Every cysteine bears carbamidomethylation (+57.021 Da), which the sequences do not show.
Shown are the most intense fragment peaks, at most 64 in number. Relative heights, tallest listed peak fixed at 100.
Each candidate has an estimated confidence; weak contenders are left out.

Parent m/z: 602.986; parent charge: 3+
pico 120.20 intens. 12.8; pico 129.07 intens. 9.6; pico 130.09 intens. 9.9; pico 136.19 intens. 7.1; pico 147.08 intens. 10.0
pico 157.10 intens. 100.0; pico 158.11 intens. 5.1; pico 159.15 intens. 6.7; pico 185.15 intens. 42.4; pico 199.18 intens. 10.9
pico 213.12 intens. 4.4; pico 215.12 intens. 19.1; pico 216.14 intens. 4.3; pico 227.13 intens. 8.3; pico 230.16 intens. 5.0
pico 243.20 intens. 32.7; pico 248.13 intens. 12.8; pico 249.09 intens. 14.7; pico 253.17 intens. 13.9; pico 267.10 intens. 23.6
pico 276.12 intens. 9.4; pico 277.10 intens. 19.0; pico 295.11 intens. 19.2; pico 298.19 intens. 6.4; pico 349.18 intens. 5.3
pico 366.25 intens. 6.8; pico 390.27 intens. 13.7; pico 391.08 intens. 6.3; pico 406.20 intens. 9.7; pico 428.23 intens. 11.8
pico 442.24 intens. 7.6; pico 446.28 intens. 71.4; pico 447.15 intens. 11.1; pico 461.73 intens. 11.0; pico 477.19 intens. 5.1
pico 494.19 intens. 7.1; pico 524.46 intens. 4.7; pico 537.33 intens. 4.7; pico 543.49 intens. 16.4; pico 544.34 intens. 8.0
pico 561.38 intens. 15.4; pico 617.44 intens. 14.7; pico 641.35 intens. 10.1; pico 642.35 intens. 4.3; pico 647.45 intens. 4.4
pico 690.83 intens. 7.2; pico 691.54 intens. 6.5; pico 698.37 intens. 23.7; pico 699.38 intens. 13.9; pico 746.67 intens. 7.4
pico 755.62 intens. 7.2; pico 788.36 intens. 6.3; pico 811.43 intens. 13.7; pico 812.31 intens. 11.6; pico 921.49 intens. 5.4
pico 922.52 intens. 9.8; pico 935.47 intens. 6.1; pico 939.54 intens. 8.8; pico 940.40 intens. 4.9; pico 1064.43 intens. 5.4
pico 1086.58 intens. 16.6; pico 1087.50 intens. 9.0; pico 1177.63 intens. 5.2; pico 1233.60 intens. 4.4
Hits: {"ALLEFFFQIHDPTTK": "very strong"}
Modifications: none; Bond coverage: 13 of 14; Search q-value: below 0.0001; Protein match: Peptide methionine sulfoxide reductase MsrA (msrA, A0R0K4); Species: Mycolicibacterium smegmatis; Measured neutral mass: 1805.936 Da; Order taken from the database: A1-L2
Annotation: a2+ (157.10); y4+ (446.28); b2+ (185.15); y6+ (698.37); y9+ (1086.58); y5+ (561.38); y10++ (617.44); y6+ M+1 (699.38); y7+ (811.43); y2+ (248.13); imm(F) (120.20); y4-H2O+ (428.23); y4+ M+1 (447.15); y8-NH3++ or y8-H2O++ (461.73); y1+ (147.08); y1-NH3+ (130.09); y8-NH3+ (922.52); y7++ (406.20); y1-H2O+ (129.07); y9+ M+1 (1087.50); y8+ (939.54); y12++ (755.62); y11++ (690.83); b3+ (298.19); y8-H2O+ (921.49); y3+ (349.18); y2-H2O+ (230.16); y8+ M+1 (940.40); y10+ (1233.60)

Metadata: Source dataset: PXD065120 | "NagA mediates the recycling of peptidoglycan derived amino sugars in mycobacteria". Taxon: Mycolicibacterium smegmatis. Sample conditions: material: whole cells; medium: Middlebrook 7H9; time: mid-exponential phase (OD600 0.8); genotype: nagA deletion mutant. The peptides come from proteins digested with trypsin. Instrument: Orbitrap Fusion. Expect fragment mass errors of up to 0.5 m/z.